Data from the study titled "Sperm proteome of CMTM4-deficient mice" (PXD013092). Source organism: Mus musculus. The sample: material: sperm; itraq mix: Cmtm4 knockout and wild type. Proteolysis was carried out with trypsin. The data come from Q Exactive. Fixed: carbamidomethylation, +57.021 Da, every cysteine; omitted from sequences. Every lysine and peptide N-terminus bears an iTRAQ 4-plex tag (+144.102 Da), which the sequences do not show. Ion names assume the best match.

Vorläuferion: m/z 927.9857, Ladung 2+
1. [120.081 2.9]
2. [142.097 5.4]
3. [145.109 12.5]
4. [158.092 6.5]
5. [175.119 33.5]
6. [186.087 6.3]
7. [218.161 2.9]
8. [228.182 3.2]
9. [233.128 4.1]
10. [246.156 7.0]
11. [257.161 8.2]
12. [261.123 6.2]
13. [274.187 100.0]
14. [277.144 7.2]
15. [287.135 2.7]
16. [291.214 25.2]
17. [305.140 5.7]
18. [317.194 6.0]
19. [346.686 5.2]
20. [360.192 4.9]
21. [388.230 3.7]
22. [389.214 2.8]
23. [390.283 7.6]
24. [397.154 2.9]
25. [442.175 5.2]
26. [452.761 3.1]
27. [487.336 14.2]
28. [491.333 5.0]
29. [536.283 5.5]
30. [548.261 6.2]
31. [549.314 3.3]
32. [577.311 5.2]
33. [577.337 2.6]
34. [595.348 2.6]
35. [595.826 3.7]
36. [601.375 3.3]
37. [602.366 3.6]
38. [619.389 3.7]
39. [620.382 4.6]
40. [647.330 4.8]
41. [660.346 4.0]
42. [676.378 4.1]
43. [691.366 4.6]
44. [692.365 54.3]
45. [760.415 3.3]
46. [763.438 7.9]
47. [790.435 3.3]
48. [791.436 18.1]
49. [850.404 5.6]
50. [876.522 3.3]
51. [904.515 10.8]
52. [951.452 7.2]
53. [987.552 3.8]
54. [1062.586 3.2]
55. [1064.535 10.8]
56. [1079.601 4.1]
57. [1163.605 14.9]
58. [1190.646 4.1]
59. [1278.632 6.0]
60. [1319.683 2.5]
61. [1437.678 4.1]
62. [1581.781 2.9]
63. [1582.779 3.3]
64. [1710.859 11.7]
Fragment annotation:
120.08: immonium F
145.11: whole tag
158.09: y1-NH3+
175.12: y1+
186.09: GQ internal
257.16: y2-NH3+
274.19: y2+
277.14: a1+
287.14: TGQ internal
305.14: b1+
388.23: KD internal
389.21: y3+
536.28: y4+
577.34: b2+
595.83: b8++
660.35: b9++
692.37: b3+
763.44: a4+
791.44: b4+
850.40: y7+
876.52: a5+
904.52: b5+
951.45: y8+
987.55: b6-H2O+
1062.59: b7+
1064.54: y9+
1163.61: y10+
1190.65: b8+
1278.63: y11+
1319.68: b9+
1581.78: b11+
1582.78: b11+ isotope
Candidates, best first:
#1 CKDVLTGQEFDVR (99%)
PTMs: only the fixed ones; Chemical formula: C74[13C]6H131N21[15N]2O25S; Calculated mass: 1853.9549 Da; Explained intensity: 67%; Source protein: Glycerol-3-phosphate dehydrogenase, mitochondrial (Gpd2, Q64521); Residues: 270-282; Protein's organism: Mus musculus; Stretches of unproven order: none